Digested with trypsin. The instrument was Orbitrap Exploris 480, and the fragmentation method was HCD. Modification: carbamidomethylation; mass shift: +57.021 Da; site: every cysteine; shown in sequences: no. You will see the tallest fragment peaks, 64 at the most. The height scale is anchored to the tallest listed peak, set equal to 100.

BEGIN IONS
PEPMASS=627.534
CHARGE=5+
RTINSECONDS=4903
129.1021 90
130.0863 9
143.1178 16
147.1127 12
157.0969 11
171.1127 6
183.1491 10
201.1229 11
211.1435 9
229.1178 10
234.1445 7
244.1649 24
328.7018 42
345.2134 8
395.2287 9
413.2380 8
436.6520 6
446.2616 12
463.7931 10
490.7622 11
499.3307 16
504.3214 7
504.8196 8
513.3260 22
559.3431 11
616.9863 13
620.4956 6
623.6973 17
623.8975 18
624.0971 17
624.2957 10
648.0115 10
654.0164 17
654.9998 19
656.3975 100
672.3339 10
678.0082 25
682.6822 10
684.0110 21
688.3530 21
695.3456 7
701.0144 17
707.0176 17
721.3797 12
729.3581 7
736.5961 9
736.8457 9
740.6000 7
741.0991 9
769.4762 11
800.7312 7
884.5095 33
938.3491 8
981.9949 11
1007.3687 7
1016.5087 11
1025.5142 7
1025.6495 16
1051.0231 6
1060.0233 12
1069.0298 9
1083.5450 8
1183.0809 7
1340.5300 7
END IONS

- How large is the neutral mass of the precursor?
  3132.634 Da [(m/z − 1.00728) × 5].

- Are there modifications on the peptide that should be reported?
  No modifications to list.

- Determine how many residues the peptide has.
  It has 28 residues.

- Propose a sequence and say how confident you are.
    KITLRLNSVPEEHTDDNSSIDLPLTTPK (0.99)

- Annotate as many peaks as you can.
  147.1127,y1
244.1649,y2
345.2134,y3
446.2616,y4
559.3431,y5
656.3975,y6
328.7018,y6^2
769.4762,y7
884.5095,y8
463.7931,b8^2
1025.6495,b9
513.3260,b9^2
616.9863,b16^3
981.9949,b17^2
654.9998,b17^3
1025.5142,b18^2
684.0110,b18^3
1069.0298,b19^2
1183.0809,b21^2
129.1021,y1-H2O
130.0863,y1-NH3
504.3214,b9-H2O^2
1016.5087,b18-H2O^2
1060.0233,b19-H2O^2
183.1491,int. LP-CO
201.1229,int. SI
211.1435,int. LP
229.1178,int. ID
413.2380,int. PLTT
504.8196,b9-H2O^2 isotope

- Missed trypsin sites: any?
  2; cleavage was missed after K1 and R5.